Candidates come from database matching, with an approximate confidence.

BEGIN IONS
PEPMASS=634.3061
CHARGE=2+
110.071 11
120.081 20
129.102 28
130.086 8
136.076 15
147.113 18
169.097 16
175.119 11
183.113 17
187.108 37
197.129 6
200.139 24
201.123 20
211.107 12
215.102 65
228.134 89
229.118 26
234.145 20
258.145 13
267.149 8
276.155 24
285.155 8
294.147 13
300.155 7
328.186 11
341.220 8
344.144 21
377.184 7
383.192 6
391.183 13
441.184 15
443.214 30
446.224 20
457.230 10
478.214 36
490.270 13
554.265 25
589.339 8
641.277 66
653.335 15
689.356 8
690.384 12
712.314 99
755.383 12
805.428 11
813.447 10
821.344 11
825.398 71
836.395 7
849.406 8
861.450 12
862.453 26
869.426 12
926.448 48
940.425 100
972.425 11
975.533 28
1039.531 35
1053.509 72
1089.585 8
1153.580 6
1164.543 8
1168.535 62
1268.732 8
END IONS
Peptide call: VDLDLAYSDEK, probability 99%
Matched intensity: 57% | Cleavages seen: 10 of 10 | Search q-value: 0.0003 | Order taken from the database: none
Identified fragments:
147.113,y1
276.155,y2
391.183,y3
478.214,y4
641.277,y5
712.314,y6
825.398,y7
940.425,y8
1053.509,y9
1168.535,y10
215.102,b2
328.186,b3
443.214,b4
129.102,y1-H2O
130.086,y1-NH3
258.145,y2-H2O
187.108,a2
201.123,DL-CO internal
229.118,DL internal
300.155,DLA internal
344.144,DLD internal
457.230,DLDL internal
136.076,Y immonium

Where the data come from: Organism of origin: Nicotiana benthamiana. Sample conditions: material: leaf nuclear fractions and isolated Cajal bodies; extract: fluorescence-activated sorted nuclei and particles, crosslink reversed; method: label-free, Orbitrap Exploris 480, top20 HCD; pooled peak list. The proteins underwent trypsin digestion. The peak lists were processed by MaxQuant, which moves fragments of known charge to their 1+ m/z.